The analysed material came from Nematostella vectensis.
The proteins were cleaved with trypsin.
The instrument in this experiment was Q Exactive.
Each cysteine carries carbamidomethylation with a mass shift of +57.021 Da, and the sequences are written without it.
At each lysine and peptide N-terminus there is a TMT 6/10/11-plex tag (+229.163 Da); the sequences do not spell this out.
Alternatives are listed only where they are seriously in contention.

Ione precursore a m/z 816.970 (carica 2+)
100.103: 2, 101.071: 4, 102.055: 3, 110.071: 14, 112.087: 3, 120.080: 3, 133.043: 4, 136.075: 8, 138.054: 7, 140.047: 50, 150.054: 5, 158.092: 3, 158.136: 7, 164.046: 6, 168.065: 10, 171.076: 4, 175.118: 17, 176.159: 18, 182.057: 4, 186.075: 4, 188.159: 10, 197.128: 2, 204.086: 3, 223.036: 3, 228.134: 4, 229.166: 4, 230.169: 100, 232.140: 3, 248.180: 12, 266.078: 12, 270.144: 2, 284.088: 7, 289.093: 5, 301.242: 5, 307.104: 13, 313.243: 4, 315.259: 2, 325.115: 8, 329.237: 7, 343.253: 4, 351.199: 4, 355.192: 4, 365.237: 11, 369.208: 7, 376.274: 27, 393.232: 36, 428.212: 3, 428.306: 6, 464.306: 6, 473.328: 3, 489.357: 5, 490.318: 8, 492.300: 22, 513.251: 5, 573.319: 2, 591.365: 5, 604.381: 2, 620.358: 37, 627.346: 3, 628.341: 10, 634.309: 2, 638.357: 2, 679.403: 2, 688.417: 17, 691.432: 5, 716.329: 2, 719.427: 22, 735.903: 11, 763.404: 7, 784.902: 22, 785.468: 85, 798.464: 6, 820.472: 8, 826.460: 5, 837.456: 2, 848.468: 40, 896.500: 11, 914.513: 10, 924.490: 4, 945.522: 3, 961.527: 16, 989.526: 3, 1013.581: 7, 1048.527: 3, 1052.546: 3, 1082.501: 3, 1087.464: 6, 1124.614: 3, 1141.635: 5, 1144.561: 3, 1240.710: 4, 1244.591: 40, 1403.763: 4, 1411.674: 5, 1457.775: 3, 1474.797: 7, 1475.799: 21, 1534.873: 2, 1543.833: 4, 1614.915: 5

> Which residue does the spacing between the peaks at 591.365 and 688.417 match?
The observed gap, 97.052, agrees with the residue mass of proline (P), 97.053.

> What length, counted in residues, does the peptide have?
Number of residues: 10.

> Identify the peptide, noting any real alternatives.
YVQVEPPTNK 99%

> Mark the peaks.
101.07 → imm Q
102.06 → imm E
136.08 → imm Y
230.17 → cleaved tag
365.24 → a1
376.27 → y1
393.23 → b1
464.31 → a2
490.32 → y2
492.30 → b2
591.37 → y3
620.36 → b3
688.42 → y4
691.43 → a4
719.43 → b4
785.47 → y5
820.47 → a5
848.47 → b5
896.50 → y6-H2O
914.51 → y6
945.52 → b6
1013.58 → y7
1124.61 → y8-NH3
1141.64 → y8
1240.71 → y9

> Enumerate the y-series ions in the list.
y1, y2, y3, y4, y5, y6, y7, y8 and y9.

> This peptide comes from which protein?
SWI/SNF complex subunit SMARCC2 (NEMVEDRAFT_v1g30373, A7RGR1), residues 38 to 47.